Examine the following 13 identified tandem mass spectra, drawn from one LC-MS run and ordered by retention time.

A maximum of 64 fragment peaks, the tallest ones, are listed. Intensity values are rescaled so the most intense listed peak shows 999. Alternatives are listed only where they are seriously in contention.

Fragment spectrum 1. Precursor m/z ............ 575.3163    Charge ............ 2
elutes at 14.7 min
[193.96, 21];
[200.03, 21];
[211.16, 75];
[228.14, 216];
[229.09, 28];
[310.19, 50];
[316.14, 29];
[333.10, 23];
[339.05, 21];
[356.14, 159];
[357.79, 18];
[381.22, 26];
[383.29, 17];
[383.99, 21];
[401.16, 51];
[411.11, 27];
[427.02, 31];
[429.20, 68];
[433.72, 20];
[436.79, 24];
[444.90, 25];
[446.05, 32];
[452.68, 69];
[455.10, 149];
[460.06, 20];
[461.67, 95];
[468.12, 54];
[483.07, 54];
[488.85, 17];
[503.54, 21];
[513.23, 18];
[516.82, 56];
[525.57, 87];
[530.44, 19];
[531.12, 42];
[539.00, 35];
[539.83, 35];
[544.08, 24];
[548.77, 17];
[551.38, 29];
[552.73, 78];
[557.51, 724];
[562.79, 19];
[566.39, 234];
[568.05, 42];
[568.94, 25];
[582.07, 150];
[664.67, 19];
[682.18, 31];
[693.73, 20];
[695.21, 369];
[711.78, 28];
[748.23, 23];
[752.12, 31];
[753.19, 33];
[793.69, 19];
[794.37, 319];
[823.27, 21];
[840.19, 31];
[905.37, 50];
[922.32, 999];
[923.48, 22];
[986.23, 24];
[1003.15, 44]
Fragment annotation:
200.03  a2
228.14  b2
310.19  y2
339.05  b3-NH3
356.14  b3
381.22  y3
455.10  b4
461.67  y8++
468.12  y4
525.57  y9++
566.39  parent-H2O++
568.05  b5
582.07  y5
682.18  b6
695.21  y6
794.37  y7
823.27  b8-NH3
840.19  b8
905.37  y8-NH3
922.32  y8
923.48  y8 M+1
Best hit: VQQVINSAYK
Match probability: 0.99
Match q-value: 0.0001
Measured neutral mass: 1148.618 Da

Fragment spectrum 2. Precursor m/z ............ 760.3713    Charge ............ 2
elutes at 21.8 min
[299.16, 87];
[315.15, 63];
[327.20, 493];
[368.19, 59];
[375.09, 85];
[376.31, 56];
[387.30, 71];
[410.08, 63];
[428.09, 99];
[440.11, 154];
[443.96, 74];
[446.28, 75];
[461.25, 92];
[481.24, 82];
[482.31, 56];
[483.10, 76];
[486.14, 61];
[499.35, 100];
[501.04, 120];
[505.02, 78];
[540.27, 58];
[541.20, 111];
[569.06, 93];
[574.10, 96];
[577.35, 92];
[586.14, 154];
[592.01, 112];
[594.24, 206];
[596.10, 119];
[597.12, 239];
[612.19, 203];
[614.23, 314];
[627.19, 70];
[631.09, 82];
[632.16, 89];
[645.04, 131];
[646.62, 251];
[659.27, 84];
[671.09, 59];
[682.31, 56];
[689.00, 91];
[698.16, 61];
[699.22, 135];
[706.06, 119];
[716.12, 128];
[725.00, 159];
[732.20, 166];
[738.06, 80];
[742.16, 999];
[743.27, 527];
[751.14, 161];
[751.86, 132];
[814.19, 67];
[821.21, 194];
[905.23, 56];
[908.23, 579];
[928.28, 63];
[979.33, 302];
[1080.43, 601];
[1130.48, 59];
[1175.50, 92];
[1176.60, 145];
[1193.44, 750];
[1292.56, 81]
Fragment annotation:
299.16  a3
327.20  b3
440.11  b4
505.02  y4
541.20  b5
574.10  y5-H2O
592.01  y5
594.24  b6-H2O
597.12  y11++
612.19  b6
646.62  y12++
682.31  b7-NH3
699.22  b7
706.06  y6
751.14  parent-H2O++
814.19  b8
821.21  y7
908.23  y8
928.28  b9
979.33  y9
1080.43  y10
1130.48  b11
1175.50  y11-H2O
1193.44  y11
1292.56  y12
Best hit: NLVITASDNSDTNR
Match probability: 0.99
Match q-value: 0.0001
Measured neutral mass: 1518.728 Da

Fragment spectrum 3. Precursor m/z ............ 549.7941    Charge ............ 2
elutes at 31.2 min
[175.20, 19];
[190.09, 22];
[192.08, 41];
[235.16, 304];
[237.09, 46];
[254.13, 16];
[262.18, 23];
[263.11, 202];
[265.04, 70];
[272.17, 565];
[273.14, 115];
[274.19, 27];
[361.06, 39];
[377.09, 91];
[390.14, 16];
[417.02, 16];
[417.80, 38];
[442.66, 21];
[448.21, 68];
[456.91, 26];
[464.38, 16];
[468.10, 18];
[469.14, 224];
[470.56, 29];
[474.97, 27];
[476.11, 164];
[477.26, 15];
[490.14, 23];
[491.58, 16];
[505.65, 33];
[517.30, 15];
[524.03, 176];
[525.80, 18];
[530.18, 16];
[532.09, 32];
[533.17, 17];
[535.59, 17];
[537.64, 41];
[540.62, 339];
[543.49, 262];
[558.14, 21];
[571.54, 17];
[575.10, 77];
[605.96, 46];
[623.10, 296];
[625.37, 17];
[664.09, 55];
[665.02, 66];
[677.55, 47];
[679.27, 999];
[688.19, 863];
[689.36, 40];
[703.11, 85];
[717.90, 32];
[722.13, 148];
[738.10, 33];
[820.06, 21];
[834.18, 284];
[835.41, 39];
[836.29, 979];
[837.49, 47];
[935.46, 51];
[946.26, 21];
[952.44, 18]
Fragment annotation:
235.16  a2
262.18  y2
263.11  b2
361.06  y3
377.09  b3
448.21  a4
476.11  b4
477.26  b4 M+1
524.03  y4
540.62  parent-H2O++
558.14  b5-NH3
575.10  b5
623.10  y5
722.13  y6
738.10  b6
836.29  y7
Best hit: YVNVVYVDK
Match probability: 0.99
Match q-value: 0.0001
Measured neutral mass: 1097.574 Da

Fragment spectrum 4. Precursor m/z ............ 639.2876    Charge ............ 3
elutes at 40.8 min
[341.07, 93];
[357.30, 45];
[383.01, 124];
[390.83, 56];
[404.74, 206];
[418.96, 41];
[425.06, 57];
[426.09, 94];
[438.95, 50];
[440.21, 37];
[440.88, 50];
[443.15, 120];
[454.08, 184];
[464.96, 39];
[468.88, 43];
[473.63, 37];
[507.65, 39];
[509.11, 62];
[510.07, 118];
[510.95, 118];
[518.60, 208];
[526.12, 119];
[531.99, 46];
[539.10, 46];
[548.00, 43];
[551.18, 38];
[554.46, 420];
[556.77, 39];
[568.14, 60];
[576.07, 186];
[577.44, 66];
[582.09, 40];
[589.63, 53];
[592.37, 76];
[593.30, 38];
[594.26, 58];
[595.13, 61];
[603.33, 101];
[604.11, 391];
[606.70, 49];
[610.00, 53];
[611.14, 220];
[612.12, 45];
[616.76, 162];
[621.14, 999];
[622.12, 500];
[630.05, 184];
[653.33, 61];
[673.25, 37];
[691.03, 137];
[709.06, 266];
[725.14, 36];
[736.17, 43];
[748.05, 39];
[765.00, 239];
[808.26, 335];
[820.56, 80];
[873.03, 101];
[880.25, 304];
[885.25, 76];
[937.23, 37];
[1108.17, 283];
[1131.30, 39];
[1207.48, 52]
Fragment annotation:
383.01  y6++
404.74  b8++
438.95  y3
509.11  b5
510.07  b9-NH3++ or b9-H2O++
518.60  b9++
554.46  y8++
576.07  b10++
604.11  y9++
610.00  b6
691.03  b7-H2O
709.06  b7
765.00  y6
808.26  b8
820.56  b14++
880.25  y7
885.25  b15++
1108.17  y8
1207.48  y9
Best hit: NHASVTVVC[Nethylmaleimide]DPNDYEK
Match probability: 0.99
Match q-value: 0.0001
Measured neutral mass: 1914.841 Da

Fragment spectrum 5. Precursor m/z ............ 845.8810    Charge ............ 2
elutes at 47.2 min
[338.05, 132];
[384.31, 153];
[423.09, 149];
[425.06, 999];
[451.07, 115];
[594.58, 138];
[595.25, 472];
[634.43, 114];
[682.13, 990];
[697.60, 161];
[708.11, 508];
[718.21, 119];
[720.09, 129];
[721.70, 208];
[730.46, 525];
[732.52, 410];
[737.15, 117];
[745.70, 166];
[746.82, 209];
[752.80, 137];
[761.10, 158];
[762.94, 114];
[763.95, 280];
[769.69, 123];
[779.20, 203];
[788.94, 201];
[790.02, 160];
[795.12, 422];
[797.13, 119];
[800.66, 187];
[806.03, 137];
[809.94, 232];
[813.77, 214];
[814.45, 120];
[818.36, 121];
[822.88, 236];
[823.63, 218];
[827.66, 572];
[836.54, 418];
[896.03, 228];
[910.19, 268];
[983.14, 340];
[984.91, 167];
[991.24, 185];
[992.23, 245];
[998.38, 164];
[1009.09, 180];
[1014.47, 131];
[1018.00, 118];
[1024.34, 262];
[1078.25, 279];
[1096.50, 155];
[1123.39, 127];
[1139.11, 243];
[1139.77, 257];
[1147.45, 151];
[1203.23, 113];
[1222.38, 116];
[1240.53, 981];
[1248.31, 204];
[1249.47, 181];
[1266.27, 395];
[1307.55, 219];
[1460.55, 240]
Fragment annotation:
338.05  y2
423.09  a4
425.06  y3
451.07  b4
595.25  y5
682.13  y6
730.46  y13++
795.12  y7
836.54  parent-H2O++
896.03  b8
910.19  y8
991.24  b9-H2O
992.23  b9-NH3
1009.09  b9
1024.34  y9
1078.25  b10-H2O
1139.11  y10
1222.38  y11-H2O
1240.53  y11
1248.31  b12-H2O
1249.47  b12-H2O M+1
1266.27  b12
1460.55  y13
Best hit: TEGYTDNDLSGLSYR
Match probability: 0.99
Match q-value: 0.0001
Measured neutral mass: 1689.747 Da

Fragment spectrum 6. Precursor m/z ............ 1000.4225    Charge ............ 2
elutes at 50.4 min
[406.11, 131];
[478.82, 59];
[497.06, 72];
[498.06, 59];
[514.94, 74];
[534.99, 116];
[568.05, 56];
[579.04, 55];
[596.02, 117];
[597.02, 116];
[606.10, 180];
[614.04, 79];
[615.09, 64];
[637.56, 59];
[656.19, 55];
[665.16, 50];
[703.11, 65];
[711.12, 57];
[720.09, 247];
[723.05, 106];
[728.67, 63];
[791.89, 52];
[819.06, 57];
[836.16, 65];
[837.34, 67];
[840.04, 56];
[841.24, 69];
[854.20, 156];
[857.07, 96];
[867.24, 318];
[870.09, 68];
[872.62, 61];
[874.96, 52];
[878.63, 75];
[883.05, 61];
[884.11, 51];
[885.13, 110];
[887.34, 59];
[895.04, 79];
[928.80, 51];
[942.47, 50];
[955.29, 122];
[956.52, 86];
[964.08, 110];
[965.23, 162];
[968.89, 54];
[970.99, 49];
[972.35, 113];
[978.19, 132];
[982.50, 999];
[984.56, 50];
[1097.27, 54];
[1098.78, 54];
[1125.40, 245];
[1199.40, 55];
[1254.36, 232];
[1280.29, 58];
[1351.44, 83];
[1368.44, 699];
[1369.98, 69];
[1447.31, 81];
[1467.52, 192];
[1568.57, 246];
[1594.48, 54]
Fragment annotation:
406.11  y3
514.94  b5-H2O
534.99  y4
606.10  y5
614.04  b6-H2O
703.11  y6-NH3
720.09  y6
841.24  y14-H2O++
867.24  y7
1125.40  y9
1254.36  y10
1280.29  b11
1351.44  y11-NH3
1368.44  y11
1467.52  y12
1568.57  y13
1594.48  b14
Best hit: ENGMTVNEEEFNAEMQK
Match probability: 0.99
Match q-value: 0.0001
Measured neutral mass: 1998.830 Da

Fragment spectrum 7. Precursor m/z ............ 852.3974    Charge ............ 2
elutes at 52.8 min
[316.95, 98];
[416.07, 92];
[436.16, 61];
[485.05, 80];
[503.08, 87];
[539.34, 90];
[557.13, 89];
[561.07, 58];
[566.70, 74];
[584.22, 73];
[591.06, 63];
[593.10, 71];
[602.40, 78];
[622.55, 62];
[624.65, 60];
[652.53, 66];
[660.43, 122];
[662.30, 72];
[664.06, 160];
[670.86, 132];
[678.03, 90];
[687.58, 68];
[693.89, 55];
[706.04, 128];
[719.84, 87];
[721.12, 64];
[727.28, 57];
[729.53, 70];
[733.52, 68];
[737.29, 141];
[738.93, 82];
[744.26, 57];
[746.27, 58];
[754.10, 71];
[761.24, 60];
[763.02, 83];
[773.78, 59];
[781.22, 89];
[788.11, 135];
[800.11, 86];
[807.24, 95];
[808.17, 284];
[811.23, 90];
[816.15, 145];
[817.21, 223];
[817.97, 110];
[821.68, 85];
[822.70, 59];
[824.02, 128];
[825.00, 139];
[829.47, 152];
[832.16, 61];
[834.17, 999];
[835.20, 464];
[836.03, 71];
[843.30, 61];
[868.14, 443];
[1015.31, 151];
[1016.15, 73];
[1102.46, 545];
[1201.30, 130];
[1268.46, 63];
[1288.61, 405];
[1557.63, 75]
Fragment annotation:
316.95  b3
416.07  b4
436.16  y4
485.05  b5-H2O
503.08  b5
584.22  b6-H2O
664.06  y6
811.23  y7
843.30  parent-H2O++
868.14  y8
1015.31  y9
1016.15  y9 M+1
1102.46  y10
1201.30  y11
1268.46  b12
1288.61  y12
1557.63  b15
Best hit: SNDVSVSFGFNNTSTK
Match probability: 0.99
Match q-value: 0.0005
Measured neutral mass: 1702.780 Da

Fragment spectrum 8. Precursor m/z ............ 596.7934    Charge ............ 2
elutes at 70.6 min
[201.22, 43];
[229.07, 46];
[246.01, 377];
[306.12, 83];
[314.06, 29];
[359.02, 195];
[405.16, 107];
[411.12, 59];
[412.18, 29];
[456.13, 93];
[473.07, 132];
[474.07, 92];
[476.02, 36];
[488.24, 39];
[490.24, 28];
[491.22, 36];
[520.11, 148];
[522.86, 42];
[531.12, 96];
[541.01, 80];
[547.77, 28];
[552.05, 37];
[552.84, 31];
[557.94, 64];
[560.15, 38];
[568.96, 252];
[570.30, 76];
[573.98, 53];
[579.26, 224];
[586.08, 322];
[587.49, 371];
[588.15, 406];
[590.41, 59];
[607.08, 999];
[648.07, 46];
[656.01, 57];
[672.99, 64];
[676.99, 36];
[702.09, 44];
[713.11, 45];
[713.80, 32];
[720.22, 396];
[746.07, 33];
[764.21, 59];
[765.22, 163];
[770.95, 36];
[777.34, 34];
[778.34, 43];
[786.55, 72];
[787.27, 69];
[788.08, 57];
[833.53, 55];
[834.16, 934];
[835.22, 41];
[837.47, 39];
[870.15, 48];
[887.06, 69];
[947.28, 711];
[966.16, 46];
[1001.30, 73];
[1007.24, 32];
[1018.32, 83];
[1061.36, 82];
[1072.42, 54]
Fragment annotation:
229.07  b2-NH3
246.01  b2
306.12  y2
359.02  b3
405.16  y3
456.13  b4-NH3
473.07  b4
520.11  y4
531.12  y9++
568.96  b5-NH3
586.08  b5
587.49  parent-H2O++
607.08  y5
720.22  y6
834.16  y7
835.22  y7 M+1
947.28  y8
1001.30  b9-NH3
1018.32  b9
1061.36  y9
Best hit: MNINLSDVMR
Match probability: 0.99
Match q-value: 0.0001
Measured neutral mass: 1191.572 Da

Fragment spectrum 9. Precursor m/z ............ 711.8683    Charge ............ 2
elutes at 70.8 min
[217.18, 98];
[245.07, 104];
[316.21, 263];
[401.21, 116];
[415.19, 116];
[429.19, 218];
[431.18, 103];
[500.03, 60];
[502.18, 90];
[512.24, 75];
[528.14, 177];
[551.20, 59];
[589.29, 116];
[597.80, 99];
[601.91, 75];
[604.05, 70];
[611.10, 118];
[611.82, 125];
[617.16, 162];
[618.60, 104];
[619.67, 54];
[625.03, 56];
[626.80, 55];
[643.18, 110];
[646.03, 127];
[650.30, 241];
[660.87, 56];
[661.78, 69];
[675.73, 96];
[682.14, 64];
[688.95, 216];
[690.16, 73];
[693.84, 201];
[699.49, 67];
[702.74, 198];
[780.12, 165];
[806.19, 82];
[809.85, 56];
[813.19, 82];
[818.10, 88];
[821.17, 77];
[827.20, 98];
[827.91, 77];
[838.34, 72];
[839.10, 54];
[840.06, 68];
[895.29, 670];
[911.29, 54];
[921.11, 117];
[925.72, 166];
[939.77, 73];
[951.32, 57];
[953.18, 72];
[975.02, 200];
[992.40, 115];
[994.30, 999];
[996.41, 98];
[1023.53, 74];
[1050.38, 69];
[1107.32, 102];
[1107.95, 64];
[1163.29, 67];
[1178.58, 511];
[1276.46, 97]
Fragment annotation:
217.18  a2
245.07  b2
316.21  b3
401.21  a4
429.19  b4
431.18  y4
502.18  y5
528.14  b5
617.16  y6
643.18  b6
702.74  parent-H2O++
780.12  y7
806.19  b7
895.29  y8
921.11  b8
992.40  b9
994.30  y9
1107.32  y10
1163.29  b11
1178.58  y11
1276.46  b12
Best hit: MIAIVDYDAGNIK
Match probability: 0.99
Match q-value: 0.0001
Measured neutral mass: 1421.722 Da

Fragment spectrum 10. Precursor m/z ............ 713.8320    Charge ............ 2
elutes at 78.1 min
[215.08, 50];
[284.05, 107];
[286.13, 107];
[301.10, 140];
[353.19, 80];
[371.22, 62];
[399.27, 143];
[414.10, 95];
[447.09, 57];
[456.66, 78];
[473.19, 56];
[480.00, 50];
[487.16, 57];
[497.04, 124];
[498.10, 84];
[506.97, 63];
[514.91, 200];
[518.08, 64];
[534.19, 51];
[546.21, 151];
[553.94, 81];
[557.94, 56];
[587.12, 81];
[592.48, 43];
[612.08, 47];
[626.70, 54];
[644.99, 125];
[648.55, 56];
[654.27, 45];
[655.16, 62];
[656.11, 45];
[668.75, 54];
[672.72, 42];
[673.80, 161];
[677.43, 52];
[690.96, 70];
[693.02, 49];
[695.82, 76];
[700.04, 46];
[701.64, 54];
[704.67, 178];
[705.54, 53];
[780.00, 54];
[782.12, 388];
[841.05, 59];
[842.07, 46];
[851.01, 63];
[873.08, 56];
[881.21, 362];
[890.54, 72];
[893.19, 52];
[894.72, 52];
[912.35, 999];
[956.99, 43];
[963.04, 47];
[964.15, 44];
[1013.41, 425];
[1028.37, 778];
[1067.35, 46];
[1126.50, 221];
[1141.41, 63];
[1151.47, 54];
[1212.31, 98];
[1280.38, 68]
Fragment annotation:
215.08  b2
286.13  b3
371.22  a4
399.27  b4
514.91  y7++
546.21  b5
553.94  y4
644.99  b6
704.67  parent-H2O++
782.12  y5
873.08  b7
881.21  y6
1028.37  y7
1141.41  y8
1151.47  b9
1212.31  y9
1280.38  b10
Best hit: VDAIFVC[Nethylmaleimide]YDEK
Match probability: 0.99
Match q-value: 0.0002
Measured neutral mass: 1425.649 Da

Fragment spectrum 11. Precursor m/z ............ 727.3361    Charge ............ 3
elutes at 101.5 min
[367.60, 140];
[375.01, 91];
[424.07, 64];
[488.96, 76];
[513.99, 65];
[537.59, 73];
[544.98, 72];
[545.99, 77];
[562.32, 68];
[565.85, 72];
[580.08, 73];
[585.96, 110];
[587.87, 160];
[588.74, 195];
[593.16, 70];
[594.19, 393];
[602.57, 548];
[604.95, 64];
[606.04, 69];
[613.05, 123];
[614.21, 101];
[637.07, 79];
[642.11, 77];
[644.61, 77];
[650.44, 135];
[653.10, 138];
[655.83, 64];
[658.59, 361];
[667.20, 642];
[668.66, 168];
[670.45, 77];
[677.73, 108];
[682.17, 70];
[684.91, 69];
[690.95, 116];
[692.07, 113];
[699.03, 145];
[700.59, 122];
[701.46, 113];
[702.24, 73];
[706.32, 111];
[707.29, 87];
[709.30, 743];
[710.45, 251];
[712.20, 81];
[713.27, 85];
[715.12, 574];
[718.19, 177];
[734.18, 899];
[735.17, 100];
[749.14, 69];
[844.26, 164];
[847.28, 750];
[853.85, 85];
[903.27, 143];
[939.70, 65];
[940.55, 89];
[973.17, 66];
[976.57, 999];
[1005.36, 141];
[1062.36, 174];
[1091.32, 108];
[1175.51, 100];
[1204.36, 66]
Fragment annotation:
367.60  y5++
375.01  y2
424.07  y6++
585.96  b4
602.57  b8++ or y9++
637.07  y4
667.20  b9++
734.18  y5
735.17  y5 M+1
749.14  b5
847.28  y6
853.85  b12++
903.27  b13++
976.57  y7
1091.32  b7
1204.36  b8
Best hit: WRENYC[Nethylmaleimide]NLELPYVC[Nethylmaleimide]K
Match probability: 0.99
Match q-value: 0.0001
Measured neutral mass: 2178.986 Da

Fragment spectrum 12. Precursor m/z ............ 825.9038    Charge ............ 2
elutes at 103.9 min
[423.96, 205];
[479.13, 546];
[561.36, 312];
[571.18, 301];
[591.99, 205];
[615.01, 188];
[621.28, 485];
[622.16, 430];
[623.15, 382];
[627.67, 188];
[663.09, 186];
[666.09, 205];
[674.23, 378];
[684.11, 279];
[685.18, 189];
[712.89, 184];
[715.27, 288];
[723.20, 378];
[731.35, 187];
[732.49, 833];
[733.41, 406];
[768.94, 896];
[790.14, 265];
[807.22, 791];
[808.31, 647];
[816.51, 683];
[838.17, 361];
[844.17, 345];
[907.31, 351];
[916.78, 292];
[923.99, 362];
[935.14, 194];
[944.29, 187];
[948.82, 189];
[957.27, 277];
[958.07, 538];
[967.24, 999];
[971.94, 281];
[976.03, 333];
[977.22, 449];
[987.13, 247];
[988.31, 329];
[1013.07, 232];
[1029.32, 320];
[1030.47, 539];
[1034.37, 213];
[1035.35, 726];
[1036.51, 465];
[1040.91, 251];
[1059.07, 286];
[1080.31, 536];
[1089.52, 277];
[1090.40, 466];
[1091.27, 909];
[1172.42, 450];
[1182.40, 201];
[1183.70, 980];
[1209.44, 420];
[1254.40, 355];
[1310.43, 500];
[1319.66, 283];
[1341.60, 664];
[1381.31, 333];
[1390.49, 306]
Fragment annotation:
423.96  b5-H2O
479.13  y4
571.18  b6
666.09  b7-H2O
684.11  b7
723.20  y6
790.14  y14++
816.51  parent-H2O++
838.17  y7
967.24  y8
1080.31  y9
1172.42  b11
1209.44  y10
1310.43  y11
1390.49  b13
Best hit: APTATEIEDMLFANK
Match probability: 0.99
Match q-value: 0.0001
Measured neutral mass: 1649.793 Da

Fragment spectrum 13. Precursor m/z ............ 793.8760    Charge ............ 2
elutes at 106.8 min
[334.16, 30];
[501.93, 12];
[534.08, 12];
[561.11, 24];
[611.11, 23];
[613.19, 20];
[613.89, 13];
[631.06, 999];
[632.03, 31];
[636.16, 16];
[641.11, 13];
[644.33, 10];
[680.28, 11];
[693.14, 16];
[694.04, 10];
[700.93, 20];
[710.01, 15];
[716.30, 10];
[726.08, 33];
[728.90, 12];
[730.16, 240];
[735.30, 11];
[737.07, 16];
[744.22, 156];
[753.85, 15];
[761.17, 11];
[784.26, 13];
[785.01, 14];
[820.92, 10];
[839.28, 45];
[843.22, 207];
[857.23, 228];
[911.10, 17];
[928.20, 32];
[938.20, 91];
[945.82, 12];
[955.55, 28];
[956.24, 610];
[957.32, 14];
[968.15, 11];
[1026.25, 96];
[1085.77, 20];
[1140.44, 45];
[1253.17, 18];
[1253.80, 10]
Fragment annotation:
534.08  y4
631.06  b4 or y5
726.08  b5-H2O
730.16  y6
744.22  b5
839.28  b6-H2O
843.22  y7
857.23  b6
928.20  a7
938.20  b7-H2O
956.24  b7 or y8
Best hit: C[Nethylmaleimide]SWEILVPNMNR
Match probability: 0.99
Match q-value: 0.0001
Measured neutral mass: 1585.737 Da

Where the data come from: Proteins were cut into peptides with trypsin. MS2 spectra: CID, acquired on Orbitrap Fusion Lumos. Fragment tolerance: 0.5 m/z.